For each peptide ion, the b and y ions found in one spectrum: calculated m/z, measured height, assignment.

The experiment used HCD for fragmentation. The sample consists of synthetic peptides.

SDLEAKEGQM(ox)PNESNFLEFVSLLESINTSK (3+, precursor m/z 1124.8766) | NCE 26
[147.113] 5.2 <y1>;
[234.145] 5.5 <y2>;
[316.150] 10.0 <b3>;
[335.193] 10.4 <y3>;
[445.193] 16.1 <b4>;
[449.235] 29.7 <y4>;
[516.230] 14.7 <b5>;
[562.320] 13.6 <y5>;
[644.325] 5.4 <b6>;
[649.352] 36.0 <y6>;
[723.314] 6.6 <b13++>;
[773.368] 11.3 <b7>;
[778.394] 64.0 <y7>;
[830.389] 5.5 <b8>;
[891.478] 58.6 <y8>;
[897.386] 32.4 <b16++>;
[953.928] 13.2 <b17++>;
[958.448] 13.5 <b9>;
[1004.562] 32.3 <y9>;
[1018.449] 32.9 <b18++>;
[1091.594] 100.0 <y10>;
[1091.984] 19.1 <b19++>;
[1105.483] 38.8 <b10>;
[1134.573] 17.1 <y20++>;
[1141.518] 7.6 <b20++>;
[1190.663] 39.1 <y11>;
[1337.731] 39.9 <y12>;
[1462.697] 8.1 <b26++>;
[1466.774] 36.3 <y13>

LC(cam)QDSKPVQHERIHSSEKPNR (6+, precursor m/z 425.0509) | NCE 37
[175.119] 28.5 <y1>;
[193.611] 14.6 <y3++>;
[274.122] 5.4 <b2>;
[289.162] 19.6 <y2>;
[386.215] 100.0 <y3>;
[497.259] 16.3 <y12+++>;
[514.310] 22.5 <y4>;
[534.283] 21.2 <y9++>;
[605.319] 11.6 <y15+++>;
[612.334] 9.0 <y10++>;
[643.352] 10.7 <y5>;
[676.855] 12.9 <y11++>;
[730.384] 13.1 <y6>;
[745.385] 21.4 <y12++>;
[809.414] 15.1 <y13++>;
[817.416] 16.6 <y7>;
[858.948] 10.1 <y14++>

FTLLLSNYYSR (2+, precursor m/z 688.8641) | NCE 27
[175.119] 1.9 <y1>;
[249.123] 19.0 <b2>;
[262.151] 4.7 <y2>;
[362.207] 21.4 <b3>;
[425.214] 6.0 <y3>;
[451.722] 1.7 <y7++>;
[475.292] 16.0 <b4>;
[508.264] 1.6 <y8++>;
[564.806] 4.4 <y9++>;
[588.278] 7.0 <y4>;
[588.376] 3.4 <b5>;
[615.330] 0.3 <y10++>;
[675.408] 0.9 <b6>;
[702.321] 18.4 <y5>;
[789.353] 95.9 <y6>;
[902.437] 100.0 <y7>;
[952.514] 0.5 <b8>;
[1015.521] 51.2 <y8>;
[1128.605] 31.6 <y9>;
[1229.652] 4.2 <y10>

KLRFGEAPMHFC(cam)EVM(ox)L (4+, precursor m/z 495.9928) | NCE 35
[132.102] 95.1 <y1>;
[242.186] 4.9 <b2>;
[279.137] 10.8 <y2>;
[366.214] 11.8 <b6++>;
[389.875] 10.7 <b10+++>;
[401.732] 19.2 <b7++>;
[438.897] 13.1 <b11+++>;
[450.259] 10.4 <b8++>;
[492.241] 60.4 <b12+++>;
[515.779] 12.8 <b9++>;
[535.255] 72.7 <b13+++>;
[568.278] 7.8 <b14+++>;
[584.308] 41.0 <b10++>;
[657.842] 31.3 <b11++>;
[731.420] 5.9 <b6>;
[737.858] 23.5 <b12++>;
[802.379] 100.0 <b13++>;
[851.913] 20.0 <b14++>;
[1030.550] 6.3 <b9>;
[1167.609] 3.9 <b10>

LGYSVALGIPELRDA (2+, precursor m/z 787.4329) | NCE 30
[171.113] 2.5 <b2>;
[334.176] 6.0 <b3>;
[361.183] 4.5 <y3>;
[421.208] 7.7 <b4>;
[474.267] 17.4 <y4>;
[492.280] 8.0 <y9++>;
[520.277] 4.5 <b5>;
[591.314] 7.2 <b6>;
[603.310] 2.0 <y5>;
[700.362] 100.0 <y6>;
[704.398] 3.0 <b7>;
[761.419] 5.0 <b8>;
[813.446] 16.8 <y7>;
[870.468] 98.0 <y8>;
[874.503] 2.6 <b9>;
[983.552] 47.4 <y9>;
[1054.589] 63.3 <y10>;
[1153.658] 11.5 <y11>;
[1240.690] 12.9 <y12>

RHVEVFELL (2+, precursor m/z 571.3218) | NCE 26
[132.102] 11.8 <y1>;
[245.186] 26.4 <y2>;
[294.167] 1.5 <b2>;
[311.177] 5.4 <b5++>;
[374.229] 1.5 <y3>;
[384.711] 10.8 <b6++>;
[393.236] 4.4 <b3>;
[449.233] 84.1 <b7++>;
[505.775] 23.3 <b8++>;
[521.297] 2.1 <y4>;
[522.278] 8.6 <b4>;
[621.347] 26.1 <b5>;
[768.415] 21.5 <b6>;
[897.458] 100.0 <b7>;
[1010.542] 20.0 <b8>

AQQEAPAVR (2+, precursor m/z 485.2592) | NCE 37
[175.119] 45.5 <y1>;
[200.103] 52.0 <b2>;
[221.642] 26.2 <y4++>;
[257.161] 7.8 <y5++>;
[274.187] 6.4 <y2>;
[328.162] 6.7 <b3>;
[345.224] 10.3 <y3>;
[442.277] 100.0 <y4>;
[457.204] 2.2 <b4>;
[513.314] 95.1 <y5>;
[642.357] 61.9 <y6>;
[770.416] 98.1 <y7>

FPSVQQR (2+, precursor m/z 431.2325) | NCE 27
[175.119] 1.9 <y1>;
[245.128] 7.6 <b2>;
[265.656] 0.4 <y4++>;
[303.178] 2.4 <y2>;
[309.172] 0.7 <y5++>;
[332.160] 1.6 <b3>;
[357.698] 100.0 <y6++>;
[431.229] 30.4 <b4>;
[431.236] 30.4 <y3>;
[530.305] 8.7 <y4>;
[559.287] 0.3 <b5>;
[617.337] 47.0 <y5>;
[687.346] 0.2 <b6>;
[714.389] 17.9 <y6>

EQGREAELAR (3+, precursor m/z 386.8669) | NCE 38
[175.119] 100.0 <y1>;
[246.156] 28.5 <y2>;
[359.240] 30.4 <y3>;
[451.246] 22.5 <y8++>;
[488.283] 19.1 <y4>;
[515.275] 11.8 <y9++>;
[688.362] 8.6 <y6>

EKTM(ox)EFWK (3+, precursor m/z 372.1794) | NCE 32
[147.113] 100.0 <y1>;
[258.145] 12.1 <b2>;
[305.155] 9.6 <y4++>;
[333.192] 60.1 <y2>;
[480.261] 22.8 <y3>;
[609.303] 7.5 <y4>

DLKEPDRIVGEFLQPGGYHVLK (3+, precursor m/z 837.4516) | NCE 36
[147.113] 19.9 <y1>;
[229.118] 9.9 <b2>;
[260.197] 16.6 <y2>;
[357.213] 5.9 <b3>;
[359.265] 8.7 <y3>;
[387.219] 1.3 <y7++>;
[427.722] 4.7 <b7++>;
[435.745] 32.4 <y8++>;
[486.256] 32.7 <b4>;
[496.324] 15.4 <y4>;
[533.798] 4.8 <b9++>;
[562.309] 1.7 <b10++>;
[583.309] 16.8 <b5>;
[626.830] 19.1 <b11++>;
[659.388] 3.2 <y5>;
[700.364] 18.2 <b12++>;
[716.409] 5.4 <y6>;
[756.906] 6.8 <b13++>;
[773.430] 18.5 <y7>;
[820.936] 5.7 <b14++>;
[854.437] 3.3 <b7>;
[869.462] 3.0 <b15++>;
[870.483] 100.0 <y8>;
[907.010] 2.3 <y16++>;
[967.521] 2.8 <b8>;
[998.542] 4.8 <y9>;
[1013.049] 14.0 <y18++>;
[1066.589] 3.1 <b9>;
[1077.571] 7.5 <y19++>;
[1111.626] 4.9 <y10>;
[1123.611] 2.3 <b10>;
[1141.618] 3.5 <y20++>;
[1252.653] 11.0 <b11>;
[1258.694] 1.8 <y11>;
[1399.722] 3.8 <b12>;
[1512.806] 1.9 <b13>

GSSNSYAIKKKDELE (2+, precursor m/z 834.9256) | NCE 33
[145.061] 7.7 <b2>;
[148.060] 14.8 <y1>;
[232.093] 2.2 <b3>;
[261.145] 16.0 <y2>;
[346.136] 5.8 <b4>;
[433.168] 13.3 <b5>;
[505.214] 3.2 <y4>;
[537.314] 2.8 <y9++>;
[582.822] 6.5 <b11++>;
[596.231] 3.8 <b6>;
[618.845] 10.2 <y10++>;
[633.309] 29.8 <y5>;
[640.336] 12.5 <b12++>;
[662.361] 13.2 <y11++>;
[667.268] 8.0 <b7>;
[704.857] 28.2 <b13++>;
[719.383] 11.8 <y12++>;
[761.399] 100.0 <b14++>;
[761.404] 100.0 <y6>;
[762.899] 19.7 <y13++>;
[780.352] 7.9 <b8>;
[806.415] 5.2 <y14++>;
[889.499] 44.4 <y7>;
[1002.583] 28.5 <y8>;
[1036.542] 9.9 <b10>;
[1073.620] 35.4 <y9>;
[1164.637] 7.6 <b11>;
[1236.683] 23.7 <y10>;
[1279.664] 6.5 <b12>;
[1323.715] 11.2 <y11>;
[1408.707] 3.1 <b13>

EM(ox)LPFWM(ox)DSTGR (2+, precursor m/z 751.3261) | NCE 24
[175.119] 2.3 <y1>;
[232.140] 4.7 <y2>;
[277.085] 42.5 <b2>;
[333.188] 3.7 <y3>;
[390.169] 33.5 <b3>;
[420.220] 7.0 <y4>;
[535.247] 13.2 <y5>;
[556.745] 98.8 <y9++>;
[613.287] 33.4 <y10++>;
[634.291] 3.1 <b5>;
[682.282] 22.5 <y6>;
[820.370] 2.5 <b6>;
[868.362] 26.6 <y7>;
[967.405] 1.5 <b7>;
[1015.430] 8.7 <y8>;
[1112.483] 100.0 <y9>;
[1225.567] 14.6 <y10>